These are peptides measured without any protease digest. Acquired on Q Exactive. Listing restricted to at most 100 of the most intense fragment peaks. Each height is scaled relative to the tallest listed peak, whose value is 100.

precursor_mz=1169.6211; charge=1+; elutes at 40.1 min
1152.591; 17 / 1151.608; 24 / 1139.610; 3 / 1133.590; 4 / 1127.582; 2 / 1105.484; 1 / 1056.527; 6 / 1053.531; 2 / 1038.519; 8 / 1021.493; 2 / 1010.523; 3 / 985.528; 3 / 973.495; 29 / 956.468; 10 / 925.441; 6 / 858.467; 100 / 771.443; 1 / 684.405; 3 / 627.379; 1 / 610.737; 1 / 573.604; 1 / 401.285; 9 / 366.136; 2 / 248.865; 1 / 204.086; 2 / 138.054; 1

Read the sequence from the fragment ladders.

In neutral form, the 1+ precursor at m/z 1169.6211 has a mass of 1168.614 Da.

Start at 19.018 (water plus a proton) and follow the y series from the C-terminus:
y 401.285: +382.267 = an unassigned stretch
y 627.379: +226.094 = a gap that may be E + P (this step gives no order)
y 684.405: +57.026 = G
y 771.443: +87.038 = S
y 858.467: +87.024 = S
y 973.495: +115.028 = D
What is left from the last y ion to MH+: 196.13 = a gap that may be P + V (this step gives no order)

b-ion ladder, read starting at the N-terminus, from a single proton (1.007):
b 925.441: +924.434 = an unassigned stretch
b 1038.519: +113.078 = L/I
Spacing between the final b ion and MH+ minus water: 113.09 = L/I

Between the cleavages of b 925.441 and y 401.285, by the precursor mass: 156.10 = R

Putting the steps together: (196.13 Da)DSSG(226.094 Da)RLL. This is not a full sequence. Any L could be I.

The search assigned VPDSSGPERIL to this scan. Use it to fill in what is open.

VP weighs 196.121, for the gap of 196.13.
PE weighs 226.095, for the gap of 226.094.
The whole peptide comes to 1168.609 Da, against 1168.614 measured.

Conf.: almost certain, 99%
Ion assignments:
401.285 y3 +RIL
627.379 y5 +PE
684.405 y6 +G
771.443 y7 +S
858.467 y8 +S
973.495 y9 +D
925.441 b9
1038.519 b10 +I
956.468 y9-17
1053.531 y10-17
1021.493 b10-17
1010.523 a10
1151.608 precursor-18
1152.591 precursor-17